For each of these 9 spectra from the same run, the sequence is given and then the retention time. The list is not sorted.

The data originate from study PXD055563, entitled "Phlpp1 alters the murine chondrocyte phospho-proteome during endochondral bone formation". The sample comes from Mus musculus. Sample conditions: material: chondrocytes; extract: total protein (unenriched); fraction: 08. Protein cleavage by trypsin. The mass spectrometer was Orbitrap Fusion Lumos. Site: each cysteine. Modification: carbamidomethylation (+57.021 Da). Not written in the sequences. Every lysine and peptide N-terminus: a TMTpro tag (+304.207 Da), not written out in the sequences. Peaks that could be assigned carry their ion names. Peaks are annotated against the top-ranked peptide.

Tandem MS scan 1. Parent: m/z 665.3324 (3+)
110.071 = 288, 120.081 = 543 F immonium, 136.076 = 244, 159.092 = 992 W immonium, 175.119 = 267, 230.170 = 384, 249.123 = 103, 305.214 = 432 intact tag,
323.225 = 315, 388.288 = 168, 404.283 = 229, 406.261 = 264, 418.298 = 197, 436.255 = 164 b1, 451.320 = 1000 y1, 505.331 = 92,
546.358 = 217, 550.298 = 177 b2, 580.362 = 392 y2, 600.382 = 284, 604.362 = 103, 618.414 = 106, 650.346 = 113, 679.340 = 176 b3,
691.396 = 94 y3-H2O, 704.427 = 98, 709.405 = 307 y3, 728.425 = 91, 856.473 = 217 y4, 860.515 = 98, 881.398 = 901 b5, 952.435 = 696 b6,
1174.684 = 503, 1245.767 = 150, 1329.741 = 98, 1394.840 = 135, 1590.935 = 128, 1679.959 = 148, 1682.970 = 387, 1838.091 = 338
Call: MNESDAWFEEK (99%)
Recorded at 88.5 min

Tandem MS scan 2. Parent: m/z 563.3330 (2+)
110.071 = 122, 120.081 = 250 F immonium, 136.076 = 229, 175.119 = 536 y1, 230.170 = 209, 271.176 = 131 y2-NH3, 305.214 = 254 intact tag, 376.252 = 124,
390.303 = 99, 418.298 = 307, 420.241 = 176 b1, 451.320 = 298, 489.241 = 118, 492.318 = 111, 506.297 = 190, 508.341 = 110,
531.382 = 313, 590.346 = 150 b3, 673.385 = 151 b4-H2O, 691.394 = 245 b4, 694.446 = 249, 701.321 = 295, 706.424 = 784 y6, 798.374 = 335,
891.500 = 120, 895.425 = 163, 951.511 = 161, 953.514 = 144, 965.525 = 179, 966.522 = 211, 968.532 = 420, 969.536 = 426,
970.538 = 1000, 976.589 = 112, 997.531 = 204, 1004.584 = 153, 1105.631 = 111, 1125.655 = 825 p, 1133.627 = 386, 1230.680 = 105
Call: DVATFLR (95%)
Recorded at 81.4 min

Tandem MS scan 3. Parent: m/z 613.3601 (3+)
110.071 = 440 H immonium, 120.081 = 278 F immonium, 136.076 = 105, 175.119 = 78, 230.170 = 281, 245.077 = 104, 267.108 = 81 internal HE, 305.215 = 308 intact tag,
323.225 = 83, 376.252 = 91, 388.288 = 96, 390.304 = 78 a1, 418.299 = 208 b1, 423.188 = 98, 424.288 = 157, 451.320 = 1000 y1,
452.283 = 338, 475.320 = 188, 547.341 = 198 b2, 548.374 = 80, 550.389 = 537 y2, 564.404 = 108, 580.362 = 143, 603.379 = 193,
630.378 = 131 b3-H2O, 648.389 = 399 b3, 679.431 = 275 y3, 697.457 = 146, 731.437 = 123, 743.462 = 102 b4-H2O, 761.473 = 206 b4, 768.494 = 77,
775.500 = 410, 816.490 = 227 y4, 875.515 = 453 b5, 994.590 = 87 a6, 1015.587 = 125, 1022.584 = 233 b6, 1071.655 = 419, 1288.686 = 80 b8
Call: IETINFHEVK (99%)
Recorded at 80.7 min

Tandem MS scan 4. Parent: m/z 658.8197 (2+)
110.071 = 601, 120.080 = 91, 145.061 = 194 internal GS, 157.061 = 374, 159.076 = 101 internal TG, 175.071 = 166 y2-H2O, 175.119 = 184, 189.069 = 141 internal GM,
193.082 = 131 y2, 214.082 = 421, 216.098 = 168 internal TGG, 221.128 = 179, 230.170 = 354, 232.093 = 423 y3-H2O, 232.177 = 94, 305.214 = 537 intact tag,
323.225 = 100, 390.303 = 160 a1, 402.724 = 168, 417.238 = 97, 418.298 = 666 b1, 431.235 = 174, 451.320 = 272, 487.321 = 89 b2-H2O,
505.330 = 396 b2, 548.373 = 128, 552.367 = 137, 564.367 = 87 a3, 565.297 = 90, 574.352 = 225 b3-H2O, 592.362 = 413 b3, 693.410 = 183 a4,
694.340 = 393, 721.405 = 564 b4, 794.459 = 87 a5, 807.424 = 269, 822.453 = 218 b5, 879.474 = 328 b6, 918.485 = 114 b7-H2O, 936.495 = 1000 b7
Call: LSSETGGMGSS (99%)
Recorded at 52.9 min

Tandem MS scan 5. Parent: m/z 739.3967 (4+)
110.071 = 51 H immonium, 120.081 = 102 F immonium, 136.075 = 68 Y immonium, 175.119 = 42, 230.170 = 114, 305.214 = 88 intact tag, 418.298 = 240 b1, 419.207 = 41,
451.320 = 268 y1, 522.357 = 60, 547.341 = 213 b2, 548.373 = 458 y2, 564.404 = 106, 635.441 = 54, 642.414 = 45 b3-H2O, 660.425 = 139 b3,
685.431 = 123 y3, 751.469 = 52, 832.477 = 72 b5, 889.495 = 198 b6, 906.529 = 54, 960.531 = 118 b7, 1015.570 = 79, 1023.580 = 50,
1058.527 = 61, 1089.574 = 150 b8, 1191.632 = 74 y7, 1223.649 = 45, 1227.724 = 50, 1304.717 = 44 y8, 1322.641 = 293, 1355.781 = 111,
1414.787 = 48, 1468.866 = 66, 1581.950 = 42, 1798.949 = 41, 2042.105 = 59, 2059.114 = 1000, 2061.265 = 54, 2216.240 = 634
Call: IEIGDGAELTAEFLYDEVHPK (99%)
Recorded at 121.0 min

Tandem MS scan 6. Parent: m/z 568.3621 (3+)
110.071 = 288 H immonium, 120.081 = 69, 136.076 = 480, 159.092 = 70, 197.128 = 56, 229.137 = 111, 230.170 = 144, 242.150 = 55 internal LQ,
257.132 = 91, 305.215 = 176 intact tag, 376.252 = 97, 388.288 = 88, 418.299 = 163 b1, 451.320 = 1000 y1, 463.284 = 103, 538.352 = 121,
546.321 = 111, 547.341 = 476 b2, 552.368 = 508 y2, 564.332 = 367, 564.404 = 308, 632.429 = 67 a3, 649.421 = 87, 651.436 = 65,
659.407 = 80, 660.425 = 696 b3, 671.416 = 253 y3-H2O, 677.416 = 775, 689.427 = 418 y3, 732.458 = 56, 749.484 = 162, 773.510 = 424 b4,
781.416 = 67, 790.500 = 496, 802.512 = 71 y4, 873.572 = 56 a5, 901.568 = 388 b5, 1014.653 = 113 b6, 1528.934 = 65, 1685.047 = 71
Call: LEILQIHTK (99%)
Probably co-isolated: ASTLLYGQLK (3+), giving 463.28 is b2, 564.33 is b3, 564.40 is y2, 677.42 is b4, 749.48 is y4, 790.50 is b5
Recorded at 91.2 min

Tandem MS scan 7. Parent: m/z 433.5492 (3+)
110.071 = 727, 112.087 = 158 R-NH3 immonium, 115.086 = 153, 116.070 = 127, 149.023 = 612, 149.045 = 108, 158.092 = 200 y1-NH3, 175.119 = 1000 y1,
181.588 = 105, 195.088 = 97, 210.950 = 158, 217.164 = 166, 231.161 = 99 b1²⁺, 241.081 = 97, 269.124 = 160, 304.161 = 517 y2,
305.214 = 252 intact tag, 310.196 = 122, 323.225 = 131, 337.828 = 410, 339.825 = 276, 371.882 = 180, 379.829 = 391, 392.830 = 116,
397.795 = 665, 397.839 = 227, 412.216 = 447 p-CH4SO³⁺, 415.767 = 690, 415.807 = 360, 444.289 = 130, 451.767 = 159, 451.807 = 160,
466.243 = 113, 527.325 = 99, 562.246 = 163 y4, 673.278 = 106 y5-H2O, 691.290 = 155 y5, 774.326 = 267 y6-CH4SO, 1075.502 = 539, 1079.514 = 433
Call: RM(ox)EEEER (99%)
Recorded at 12.6 min

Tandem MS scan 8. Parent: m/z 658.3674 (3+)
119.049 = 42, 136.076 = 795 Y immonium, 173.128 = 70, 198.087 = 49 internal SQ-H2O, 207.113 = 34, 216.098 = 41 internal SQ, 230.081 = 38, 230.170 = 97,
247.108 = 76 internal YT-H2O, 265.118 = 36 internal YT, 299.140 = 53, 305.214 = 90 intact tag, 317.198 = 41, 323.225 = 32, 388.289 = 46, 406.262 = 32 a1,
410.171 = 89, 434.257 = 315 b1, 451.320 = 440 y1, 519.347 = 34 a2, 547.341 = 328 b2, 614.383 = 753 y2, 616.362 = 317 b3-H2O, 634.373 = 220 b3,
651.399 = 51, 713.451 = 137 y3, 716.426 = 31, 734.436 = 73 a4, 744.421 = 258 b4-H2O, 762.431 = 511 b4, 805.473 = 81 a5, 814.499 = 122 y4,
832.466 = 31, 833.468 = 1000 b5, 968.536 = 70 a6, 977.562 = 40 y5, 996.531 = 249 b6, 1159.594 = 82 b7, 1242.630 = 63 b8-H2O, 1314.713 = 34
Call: EISQAYYTVYK (99%)
Recorded at 83.1 min

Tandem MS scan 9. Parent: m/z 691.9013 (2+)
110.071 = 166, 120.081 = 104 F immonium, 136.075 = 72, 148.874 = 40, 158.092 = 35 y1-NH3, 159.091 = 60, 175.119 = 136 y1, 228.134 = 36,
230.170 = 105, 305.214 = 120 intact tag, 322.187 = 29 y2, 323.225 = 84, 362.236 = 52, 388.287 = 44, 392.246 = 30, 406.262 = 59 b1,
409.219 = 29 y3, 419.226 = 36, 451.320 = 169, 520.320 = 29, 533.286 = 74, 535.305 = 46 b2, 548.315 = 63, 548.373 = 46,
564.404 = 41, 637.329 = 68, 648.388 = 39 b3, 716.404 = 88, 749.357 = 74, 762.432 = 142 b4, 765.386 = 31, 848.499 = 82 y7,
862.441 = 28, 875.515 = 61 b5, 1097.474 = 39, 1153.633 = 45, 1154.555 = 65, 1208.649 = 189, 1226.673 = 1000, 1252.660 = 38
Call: TEINLVSFR (99%)
Recorded at 89.7 min